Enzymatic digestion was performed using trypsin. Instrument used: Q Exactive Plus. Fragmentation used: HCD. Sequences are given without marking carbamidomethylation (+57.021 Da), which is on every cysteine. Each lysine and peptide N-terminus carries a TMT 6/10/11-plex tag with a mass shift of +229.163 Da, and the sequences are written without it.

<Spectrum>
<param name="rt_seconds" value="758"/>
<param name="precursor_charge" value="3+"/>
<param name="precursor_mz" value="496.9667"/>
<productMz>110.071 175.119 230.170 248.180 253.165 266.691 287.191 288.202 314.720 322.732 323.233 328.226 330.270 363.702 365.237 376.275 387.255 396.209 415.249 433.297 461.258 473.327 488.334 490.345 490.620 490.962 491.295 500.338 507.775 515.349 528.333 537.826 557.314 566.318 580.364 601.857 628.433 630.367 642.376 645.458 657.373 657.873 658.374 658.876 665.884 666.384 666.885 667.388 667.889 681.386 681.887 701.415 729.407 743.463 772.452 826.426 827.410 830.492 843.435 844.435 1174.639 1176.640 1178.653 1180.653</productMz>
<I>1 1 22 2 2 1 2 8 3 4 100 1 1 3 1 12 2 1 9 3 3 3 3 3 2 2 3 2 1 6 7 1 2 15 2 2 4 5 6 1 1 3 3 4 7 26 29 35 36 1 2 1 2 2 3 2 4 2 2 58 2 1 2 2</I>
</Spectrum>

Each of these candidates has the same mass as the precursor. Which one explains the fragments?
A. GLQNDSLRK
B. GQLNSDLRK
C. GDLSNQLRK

Candidate B.

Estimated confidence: 99%
Identified fragments: y1 at 376.275 | y2^2 at 266.691 | y3 at 645.458 | y3^2 at 323.233 | y7^2 at 537.826 | y8^2 at 601.857 | b1 at 287.191 | b2 at 415.249 | b3 at 528.333 | b4 at 642.376 | b5 at 729.407 | b6 at 844.435 | b8^2 at 557.314 | y2-NH3 at 515.349 | y3-NH3 at 628.433 | y3-NH3^2 at 314.720 | y4-NH3 at 743.463 | y5-NH3 at 830.492 | b6-H2O at 826.426 | b6-NH3 at 827.410 | a2 at 387.255 | a3 at 500.338 | a5 at 701.415 | precursor-H2O^3 at 490.962 | precursor-NH3^3 at 491.295 | whole tag at 230.170